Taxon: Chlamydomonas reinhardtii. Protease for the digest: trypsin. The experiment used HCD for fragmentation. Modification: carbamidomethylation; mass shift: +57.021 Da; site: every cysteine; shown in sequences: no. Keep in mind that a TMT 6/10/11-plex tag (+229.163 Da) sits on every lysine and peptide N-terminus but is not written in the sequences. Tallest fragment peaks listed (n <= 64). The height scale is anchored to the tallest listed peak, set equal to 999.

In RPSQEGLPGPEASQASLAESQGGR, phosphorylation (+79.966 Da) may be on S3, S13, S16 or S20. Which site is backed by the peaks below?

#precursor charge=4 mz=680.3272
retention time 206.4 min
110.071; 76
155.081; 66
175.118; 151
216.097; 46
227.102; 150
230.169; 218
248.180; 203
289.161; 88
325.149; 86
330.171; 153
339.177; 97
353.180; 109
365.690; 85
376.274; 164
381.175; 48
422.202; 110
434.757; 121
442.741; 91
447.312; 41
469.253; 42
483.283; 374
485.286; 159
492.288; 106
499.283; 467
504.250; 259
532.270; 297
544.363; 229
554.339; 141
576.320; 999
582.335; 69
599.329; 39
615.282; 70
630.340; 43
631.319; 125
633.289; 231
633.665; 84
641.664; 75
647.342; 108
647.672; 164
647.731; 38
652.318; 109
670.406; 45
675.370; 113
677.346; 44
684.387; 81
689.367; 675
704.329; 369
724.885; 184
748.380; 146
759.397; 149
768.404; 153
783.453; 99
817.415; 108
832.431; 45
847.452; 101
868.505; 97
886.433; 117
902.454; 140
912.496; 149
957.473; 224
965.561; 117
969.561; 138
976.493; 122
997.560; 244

Evidence: b13^2 at 768.404 and b14^2 at 832.431. Fits S16. Does not fit S13. The ions y5 at 504.250, y6 at 633.289 and y7 at 704.329 fit S16 and not S20. The assignment to S16 agrees with b7^2 at 499.283, b9^2 at 576.320 and b11^2 at 689.367, while the assignment to S3 does not. The answer is S16, corresponding to RPSQEGLPGPEASQAS(ph)LAESQGGR.

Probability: 0.90
Peaks accounted for:
155.081,int. PG
175.118,y1
216.097,int. SQ
227.102,int. PE
230.169,whole tag
289.161,y3
381.175,int. PGPE
442.741,b6^2
499.283,b7^2
504.250,y5
576.320,b9^2
615.282,y6-H2O
633.289,y6
689.367,b11^2
704.329,y7
724.885,b12^2
759.397,b13-H2O^2
768.404,b13^2
817.415,y8
832.431,b14^2
886.433,y9-H3PO4
902.454,b16-H3PO4^2
957.473,y10-H3PO4
969.561,a7
997.560,b7